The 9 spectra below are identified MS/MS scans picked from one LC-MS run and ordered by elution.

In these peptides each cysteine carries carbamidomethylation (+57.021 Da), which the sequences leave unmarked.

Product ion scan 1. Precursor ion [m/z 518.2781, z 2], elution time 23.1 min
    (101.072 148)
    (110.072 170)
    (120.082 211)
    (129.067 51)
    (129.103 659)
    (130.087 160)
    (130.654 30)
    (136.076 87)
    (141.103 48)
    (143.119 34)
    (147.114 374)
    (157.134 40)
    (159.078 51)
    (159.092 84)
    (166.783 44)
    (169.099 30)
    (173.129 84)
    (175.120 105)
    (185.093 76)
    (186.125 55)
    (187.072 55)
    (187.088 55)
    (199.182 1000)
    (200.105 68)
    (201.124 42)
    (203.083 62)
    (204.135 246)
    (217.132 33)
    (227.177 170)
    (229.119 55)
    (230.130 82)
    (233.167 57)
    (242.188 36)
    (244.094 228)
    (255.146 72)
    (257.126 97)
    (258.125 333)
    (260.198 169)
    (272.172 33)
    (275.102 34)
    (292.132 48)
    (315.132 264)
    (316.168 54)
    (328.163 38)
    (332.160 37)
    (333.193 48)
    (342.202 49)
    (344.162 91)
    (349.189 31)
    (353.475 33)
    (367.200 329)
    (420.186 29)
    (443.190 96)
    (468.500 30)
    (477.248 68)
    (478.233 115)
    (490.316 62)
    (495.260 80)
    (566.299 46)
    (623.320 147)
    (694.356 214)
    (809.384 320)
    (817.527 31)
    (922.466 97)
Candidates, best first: {"ILDAGAQYGK": 0.99}
Matched peaks: immonium Q 101.072, internal AG 129.067, y1-H2O 129.103, y1-NH3 130.087, immonium Y 136.076, y1 147.114, internal DA-CO 159.078, y2-H2O 186.125, internal DA 187.072, a2 199.182, internal AQ 200.105, internal LD-CO 201.124, y2 204.135, b2 227.177, internal LD 229.119, internal DAG 244.094, internal GAQ 257.126, internal QY 292.132, internal DAGA 315.132, internal AGAQ 328.163, b3 342.202, y3-H2O 349.189, y3 367.200, y4-H2O 477.248, y4-NH3 478.233, y4 495.260, y5 566.299, y6 623.320, y7 694.356, y8 809.384, y9 922.466

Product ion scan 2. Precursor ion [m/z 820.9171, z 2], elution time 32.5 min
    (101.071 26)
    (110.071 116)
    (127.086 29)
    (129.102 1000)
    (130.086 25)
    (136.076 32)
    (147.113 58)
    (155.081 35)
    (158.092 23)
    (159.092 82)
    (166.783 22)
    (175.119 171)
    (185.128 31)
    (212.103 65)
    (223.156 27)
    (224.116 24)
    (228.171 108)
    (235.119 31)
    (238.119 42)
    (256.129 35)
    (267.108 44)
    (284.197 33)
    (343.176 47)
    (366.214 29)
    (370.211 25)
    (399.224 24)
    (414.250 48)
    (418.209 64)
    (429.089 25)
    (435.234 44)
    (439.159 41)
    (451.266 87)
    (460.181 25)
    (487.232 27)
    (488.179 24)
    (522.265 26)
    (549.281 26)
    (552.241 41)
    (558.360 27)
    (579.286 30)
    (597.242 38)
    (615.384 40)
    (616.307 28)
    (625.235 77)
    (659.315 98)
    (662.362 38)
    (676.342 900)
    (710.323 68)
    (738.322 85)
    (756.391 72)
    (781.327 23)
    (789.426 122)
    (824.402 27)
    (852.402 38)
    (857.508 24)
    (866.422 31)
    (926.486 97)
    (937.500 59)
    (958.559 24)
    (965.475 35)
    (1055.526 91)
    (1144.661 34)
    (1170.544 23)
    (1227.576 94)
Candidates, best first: {"VKWGDEHIPGSPYR": 0.98}
Matched peaks: immonium H 110.071, internal PG-CO 127.086, immonium Y 136.076, internal PG 155.081, y1-NH3 158.092, immonium W 159.092, y1 175.119, b2 228.171, internal EH 267.108, b3 414.250, y3-NH3 418.209, y3 435.234, internal GDEH 439.159, internal KWGD 487.232, internal WGDE 488.179, y4 522.265, y5 579.286, y6-NH3 659.315, y6 676.342, y7 789.426, a7 824.402, b7 852.402, y8 926.486, b8 965.475, y9 1055.526, y10 1170.544, y11 1227.576

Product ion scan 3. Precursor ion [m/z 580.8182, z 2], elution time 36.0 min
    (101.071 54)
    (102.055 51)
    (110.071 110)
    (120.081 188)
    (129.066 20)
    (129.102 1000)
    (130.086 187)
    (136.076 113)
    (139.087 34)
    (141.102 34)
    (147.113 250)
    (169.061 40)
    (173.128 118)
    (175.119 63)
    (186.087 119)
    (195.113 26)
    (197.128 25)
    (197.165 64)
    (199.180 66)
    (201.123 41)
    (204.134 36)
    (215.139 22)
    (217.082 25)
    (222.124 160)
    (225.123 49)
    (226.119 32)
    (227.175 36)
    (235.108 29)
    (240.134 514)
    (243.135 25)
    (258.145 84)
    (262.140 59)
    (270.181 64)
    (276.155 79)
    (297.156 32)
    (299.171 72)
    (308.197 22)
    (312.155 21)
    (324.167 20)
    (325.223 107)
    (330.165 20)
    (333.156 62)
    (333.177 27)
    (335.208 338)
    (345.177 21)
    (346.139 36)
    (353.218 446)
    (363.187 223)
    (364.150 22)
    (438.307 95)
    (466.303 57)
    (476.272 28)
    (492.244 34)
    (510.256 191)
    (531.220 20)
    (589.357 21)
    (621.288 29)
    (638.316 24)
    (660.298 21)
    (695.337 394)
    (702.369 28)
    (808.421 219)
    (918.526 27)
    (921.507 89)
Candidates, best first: {"(pyro)-QKLLGQFSEK": 0.99}
Matched peaks: immonium Q 101.071, immonium E 102.055, immonium F 120.081, y1-H2O 129.102, y1-NH3 130.086, y1 147.113, internal GQ 186.087, internal LL-CO 199.180, internal SE 217.082, b2-H2O 222.124, internal LL 227.175, internal FS 235.108, b2 240.134, y2-H2O 258.145, y2 276.155, internal LGQ 299.171, a3 325.223, internal GQF 333.156, b3-H2O 335.208, y3-H2O 345.177, internal FSE-H2O 346.139, b3 353.218, y3 363.187, internal FSE 364.150, a4 438.307, b4 466.303, y4-H2O 492.244, y4 510.256, y5-NH3 621.288, y5 638.316, y6 695.337, y7 808.421, y8 921.507

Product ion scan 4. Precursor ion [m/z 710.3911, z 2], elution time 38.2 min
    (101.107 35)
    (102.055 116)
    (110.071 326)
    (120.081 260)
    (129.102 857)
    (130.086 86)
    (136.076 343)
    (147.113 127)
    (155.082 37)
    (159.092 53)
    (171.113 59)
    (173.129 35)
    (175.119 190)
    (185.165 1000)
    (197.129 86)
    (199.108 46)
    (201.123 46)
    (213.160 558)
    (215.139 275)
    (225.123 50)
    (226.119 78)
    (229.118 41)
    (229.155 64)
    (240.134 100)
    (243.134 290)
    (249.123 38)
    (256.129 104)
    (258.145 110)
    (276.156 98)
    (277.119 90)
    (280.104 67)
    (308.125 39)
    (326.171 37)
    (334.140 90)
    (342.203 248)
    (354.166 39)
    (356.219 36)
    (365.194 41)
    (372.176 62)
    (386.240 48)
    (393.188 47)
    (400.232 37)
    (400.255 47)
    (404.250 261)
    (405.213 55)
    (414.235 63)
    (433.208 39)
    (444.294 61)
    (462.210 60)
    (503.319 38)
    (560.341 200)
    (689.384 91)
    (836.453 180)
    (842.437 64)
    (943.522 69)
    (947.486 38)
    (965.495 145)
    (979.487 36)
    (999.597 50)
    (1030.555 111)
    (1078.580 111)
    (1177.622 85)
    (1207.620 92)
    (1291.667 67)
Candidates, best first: {"VLELEFEGVKEK": 0.99}
Matched peaks: immonium K 101.107, immonium E 102.055, immonium F 120.081, y1-H2O 129.102, y1-NH3 130.086, y1 147.113, a2 185.165, b2 213.160, internal LE-CO 215.139, internal LE-H2O 225.123, internal LE 243.134, internal EF-CO 249.123, y2-H2O 258.145, y2 276.156, internal EF 277.119, internal FEG 334.140, b3 342.203, internal ELE-H2O 354.166, internal LEL 356.219, internal ELE 372.176, y3-H2O 386.240, y3 404.250, internal EGVK 414.235, internal FEGV 433.208, y4 503.319, y5 560.341, y6 689.384, y7 836.453, b7-H2O 842.437, y8-H2O 947.486, y8 965.495, y9 1078.580, y10 1207.620

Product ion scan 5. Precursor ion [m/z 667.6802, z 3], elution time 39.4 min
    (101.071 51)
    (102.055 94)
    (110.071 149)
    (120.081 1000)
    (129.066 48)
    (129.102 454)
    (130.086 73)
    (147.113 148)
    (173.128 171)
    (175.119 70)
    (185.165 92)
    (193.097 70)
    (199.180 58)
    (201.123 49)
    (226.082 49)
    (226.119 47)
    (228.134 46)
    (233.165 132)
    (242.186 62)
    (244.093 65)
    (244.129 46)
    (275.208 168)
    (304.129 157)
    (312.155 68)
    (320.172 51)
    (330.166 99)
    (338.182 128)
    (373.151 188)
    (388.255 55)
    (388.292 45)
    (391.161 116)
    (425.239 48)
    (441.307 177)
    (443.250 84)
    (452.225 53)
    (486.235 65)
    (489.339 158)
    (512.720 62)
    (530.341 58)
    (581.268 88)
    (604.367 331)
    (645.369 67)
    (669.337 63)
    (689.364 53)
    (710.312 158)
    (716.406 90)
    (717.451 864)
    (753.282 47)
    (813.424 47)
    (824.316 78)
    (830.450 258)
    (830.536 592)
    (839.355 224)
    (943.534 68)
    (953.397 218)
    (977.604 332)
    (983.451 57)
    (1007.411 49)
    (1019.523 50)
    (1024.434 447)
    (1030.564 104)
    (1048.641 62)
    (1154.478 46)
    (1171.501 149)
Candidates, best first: {"SIHNEEENAFILDTLKK": 0.99}
Matched peaks: immonium E 102.055, immonium H 110.071, immonium F 120.081, y1-H2O 129.102, y1-NH3 130.086, y1 147.113, a2 173.128, b2 201.123, internal NE-H2O 226.082, internal LK 242.186, internal NE 244.093, y2 275.208, internal LDT-H2O 312.155, b3-H2O 320.172, internal LDT 330.166, b3 338.182, y3 388.292, internal ILDT 443.250, b4 452.225, y4 489.339, b9++ 512.720, b5 581.268, y5 604.367, b6 710.312, y6 717.451, y7 830.536, b7 839.355, b8 953.397, y8 977.604, b9-NH3 1007.411, b9 1024.434, y9 1048.641, b10-NH3 1154.478, b10 1171.501

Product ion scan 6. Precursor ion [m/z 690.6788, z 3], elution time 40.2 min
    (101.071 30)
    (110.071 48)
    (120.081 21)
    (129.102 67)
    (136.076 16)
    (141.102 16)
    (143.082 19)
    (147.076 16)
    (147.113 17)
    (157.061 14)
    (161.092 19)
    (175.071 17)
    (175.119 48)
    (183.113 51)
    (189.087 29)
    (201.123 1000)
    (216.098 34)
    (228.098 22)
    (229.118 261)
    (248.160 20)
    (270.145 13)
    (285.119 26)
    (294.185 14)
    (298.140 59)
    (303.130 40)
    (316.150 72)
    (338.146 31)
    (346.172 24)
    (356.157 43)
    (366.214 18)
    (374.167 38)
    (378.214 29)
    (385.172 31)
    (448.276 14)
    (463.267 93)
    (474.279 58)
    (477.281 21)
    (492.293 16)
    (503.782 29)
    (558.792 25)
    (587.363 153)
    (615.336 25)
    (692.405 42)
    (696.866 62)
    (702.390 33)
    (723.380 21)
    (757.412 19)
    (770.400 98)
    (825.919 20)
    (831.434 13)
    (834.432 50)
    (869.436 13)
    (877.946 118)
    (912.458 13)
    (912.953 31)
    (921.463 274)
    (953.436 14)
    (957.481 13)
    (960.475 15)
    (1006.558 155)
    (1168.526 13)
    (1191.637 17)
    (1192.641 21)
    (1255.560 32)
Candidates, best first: {"DLSSQFYLREEDIGKNR": 0.99}
Matched peaks: immonium Q 101.071, immonium F 120.081, immonium Y 136.076, internal SS-CO 147.076, internal SS-H2O 157.061, internal SS 175.071, y1 175.119, a2 201.123, internal SQ 216.098, b2 229.118, internal SSQ-H2O 285.119, y5++ 294.185, b3-H2O 298.140, internal SSQ 303.130, b3 316.150, b4-H2O 385.172, y4 474.279, y9++ 558.792, y5 587.363, y10++ 615.336, y11++ 696.866, y6 702.390, y12++ 770.400, y13-NH3++ 825.919, y7 831.434, y13++ 834.432, y14-NH3++ 869.436, y14++ 877.946, y15-H2O++ 912.458, y15-NH3++ 912.953, y15++ 921.463, y8 960.475

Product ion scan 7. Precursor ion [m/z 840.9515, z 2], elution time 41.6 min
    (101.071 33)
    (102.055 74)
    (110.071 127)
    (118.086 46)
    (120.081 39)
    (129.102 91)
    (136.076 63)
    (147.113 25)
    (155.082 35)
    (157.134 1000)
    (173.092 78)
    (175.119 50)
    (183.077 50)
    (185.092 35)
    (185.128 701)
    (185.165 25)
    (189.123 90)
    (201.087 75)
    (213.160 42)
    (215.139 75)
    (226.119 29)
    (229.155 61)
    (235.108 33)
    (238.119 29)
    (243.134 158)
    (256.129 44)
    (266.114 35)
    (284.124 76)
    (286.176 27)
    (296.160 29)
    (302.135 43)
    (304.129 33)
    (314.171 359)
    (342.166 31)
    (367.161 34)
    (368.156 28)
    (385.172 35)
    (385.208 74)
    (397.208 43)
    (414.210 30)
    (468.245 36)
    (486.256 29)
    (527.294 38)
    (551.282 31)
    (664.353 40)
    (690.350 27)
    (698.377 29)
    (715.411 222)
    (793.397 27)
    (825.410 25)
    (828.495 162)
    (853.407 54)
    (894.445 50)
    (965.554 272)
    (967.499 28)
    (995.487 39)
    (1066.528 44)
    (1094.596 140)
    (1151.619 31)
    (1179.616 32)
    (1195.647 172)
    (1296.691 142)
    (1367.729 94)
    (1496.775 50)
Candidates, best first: {"ALEATTEHIRQELAV": 0.99}
Matched peaks: immonium Q 101.071, immonium E 102.055, immonium H 110.071, y1 118.086, internal AT-H2O 155.082, a2 157.134, internal AT 173.092, internal EA-H2O 183.077, b2 185.128, y2 189.123, internal EA 201.087, internal LE-CO 215.139, internal LE 243.134, internal EAT-H2O 284.124, a3 286.176, b3-H2O 296.160, internal EAT 302.135, b3 314.171, internal TEH 368.156, b4 385.208, internal RQE 414.210, b5-H2O 468.245, b5 486.256, internal IRQE 527.294, b12++ 690.350, y6 715.411, a8 825.410, y7 828.495, b8 853.407, y8 965.554, y9 1094.596, y10 1195.647, y11 1296.691, y12 1367.729, y13 1496.775

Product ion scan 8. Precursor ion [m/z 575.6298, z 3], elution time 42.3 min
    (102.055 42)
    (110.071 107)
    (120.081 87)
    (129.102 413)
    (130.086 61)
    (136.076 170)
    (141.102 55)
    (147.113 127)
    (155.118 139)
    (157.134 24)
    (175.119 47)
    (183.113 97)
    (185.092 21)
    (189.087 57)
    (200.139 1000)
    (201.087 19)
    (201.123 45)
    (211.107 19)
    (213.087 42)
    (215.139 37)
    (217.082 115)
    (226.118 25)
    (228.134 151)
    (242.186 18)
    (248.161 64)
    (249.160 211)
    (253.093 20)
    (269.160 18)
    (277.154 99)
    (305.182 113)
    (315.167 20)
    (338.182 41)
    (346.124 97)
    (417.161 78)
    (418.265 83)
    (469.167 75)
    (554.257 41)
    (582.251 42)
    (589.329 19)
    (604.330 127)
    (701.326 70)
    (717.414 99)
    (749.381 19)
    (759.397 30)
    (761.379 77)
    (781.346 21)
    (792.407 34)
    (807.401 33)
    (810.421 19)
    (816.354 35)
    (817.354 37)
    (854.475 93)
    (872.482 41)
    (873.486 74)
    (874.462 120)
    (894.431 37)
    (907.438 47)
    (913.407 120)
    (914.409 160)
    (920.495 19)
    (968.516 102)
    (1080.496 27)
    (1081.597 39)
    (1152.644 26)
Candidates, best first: {"NISEEALNHLGEIGTK": 0.99}
Matched peaks: immonium E 102.055, immonium H 110.071, y1-H2O 129.102, y1-NH3 130.086, y1 147.113, internal SE-CO 189.087, a2 200.139, internal EA 201.087, y4-NH3++ 201.123, b2-NH3 211.107, internal SE 217.082, b2 228.134, y2 248.161, y3 305.182, b3 315.167, internal SEE 346.124, internal SEEA 417.161, y4 418.265, y6 604.330, y7 717.414, y14++ 749.381, y8 854.475, y9 968.516, y10 1081.597, y11 1152.644

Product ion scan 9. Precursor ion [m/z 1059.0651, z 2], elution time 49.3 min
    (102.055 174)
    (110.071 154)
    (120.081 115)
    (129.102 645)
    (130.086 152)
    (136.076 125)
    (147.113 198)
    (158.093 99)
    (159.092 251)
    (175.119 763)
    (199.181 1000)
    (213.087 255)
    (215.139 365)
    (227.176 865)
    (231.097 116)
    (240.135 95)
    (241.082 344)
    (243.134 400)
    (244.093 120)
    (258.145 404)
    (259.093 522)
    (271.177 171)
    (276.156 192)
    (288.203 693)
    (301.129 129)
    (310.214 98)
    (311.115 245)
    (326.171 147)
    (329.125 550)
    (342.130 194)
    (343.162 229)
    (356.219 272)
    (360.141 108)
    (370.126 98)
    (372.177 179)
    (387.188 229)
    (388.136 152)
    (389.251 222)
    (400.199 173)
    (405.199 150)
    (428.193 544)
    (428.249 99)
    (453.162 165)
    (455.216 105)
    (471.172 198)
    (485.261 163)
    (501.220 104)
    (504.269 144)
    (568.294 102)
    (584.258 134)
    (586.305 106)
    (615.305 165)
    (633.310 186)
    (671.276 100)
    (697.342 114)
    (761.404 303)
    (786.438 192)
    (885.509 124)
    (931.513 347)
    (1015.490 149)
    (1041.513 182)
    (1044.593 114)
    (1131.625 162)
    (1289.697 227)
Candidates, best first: {"LLEEETLGTSLGLKEVEEK": 0.98}
Matched peaks: immonium E 102.055, y1-H2O 129.102, y1-NH3 130.086, y1 147.113, a2 199.181, b2 227.176, y2-H2O 258.145, y2 276.156, internal EET-H2O 342.130, b3 356.219, internal EET 360.141, internal EEE-H2O 370.126, internal LEE 372.177, y3-H2O 387.188, internal EEE 388.136, y3 405.199, internal GLKE 428.249, b4 485.261, internal LEEE 501.220, y4 504.269, y5-H2O 615.305, y5 633.310, b6-H2O 697.342, y6 761.404, y8 931.513, y9 1044.593, y10 1131.625, y12 1289.697

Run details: Sample species: Homo sapiens. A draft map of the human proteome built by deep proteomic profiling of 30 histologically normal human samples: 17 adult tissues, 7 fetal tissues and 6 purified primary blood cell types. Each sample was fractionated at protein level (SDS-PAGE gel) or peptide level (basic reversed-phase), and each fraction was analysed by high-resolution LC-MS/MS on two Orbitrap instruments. Dissociation method: HCD.